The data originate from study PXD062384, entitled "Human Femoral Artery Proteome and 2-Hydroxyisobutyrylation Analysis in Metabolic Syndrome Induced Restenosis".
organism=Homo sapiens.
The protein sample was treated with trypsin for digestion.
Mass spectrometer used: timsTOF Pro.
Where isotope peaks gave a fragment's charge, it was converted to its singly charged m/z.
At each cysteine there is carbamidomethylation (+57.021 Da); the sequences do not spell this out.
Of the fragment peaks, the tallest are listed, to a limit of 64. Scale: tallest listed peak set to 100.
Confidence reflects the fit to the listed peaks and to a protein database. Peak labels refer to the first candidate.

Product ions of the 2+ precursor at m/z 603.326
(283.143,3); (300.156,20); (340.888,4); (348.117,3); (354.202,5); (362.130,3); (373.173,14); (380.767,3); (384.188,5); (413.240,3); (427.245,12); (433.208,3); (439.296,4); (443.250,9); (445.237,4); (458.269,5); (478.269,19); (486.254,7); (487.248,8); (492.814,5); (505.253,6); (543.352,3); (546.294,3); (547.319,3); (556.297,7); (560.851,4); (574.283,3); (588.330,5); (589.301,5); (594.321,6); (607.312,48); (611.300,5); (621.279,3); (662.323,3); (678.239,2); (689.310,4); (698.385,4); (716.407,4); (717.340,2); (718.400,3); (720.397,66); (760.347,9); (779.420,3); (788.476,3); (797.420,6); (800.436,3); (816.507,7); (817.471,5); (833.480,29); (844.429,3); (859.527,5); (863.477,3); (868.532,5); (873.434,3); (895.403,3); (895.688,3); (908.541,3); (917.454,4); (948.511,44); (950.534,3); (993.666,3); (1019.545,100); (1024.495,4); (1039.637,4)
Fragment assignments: 607.312 is y4, 720.397 is y5, 833.480 is y6, 948.511 is y7, 373.173 is b3, 486.254 is b4, 589.301 is y4-H2O, 594.321 is p-H2O++
Likeliest peptide: KEDLLHHWK, strong
Calculated monoisotopic mass: 1204.6353 Da
Matched intensity: 38%
Cleavages seen: 4 of 8
Source protein: Zinc finger protein 438 (ZNF438, Q7Z4V0)
Position in protein: 788-796
Order taken from the database: K1-E2, H6-K9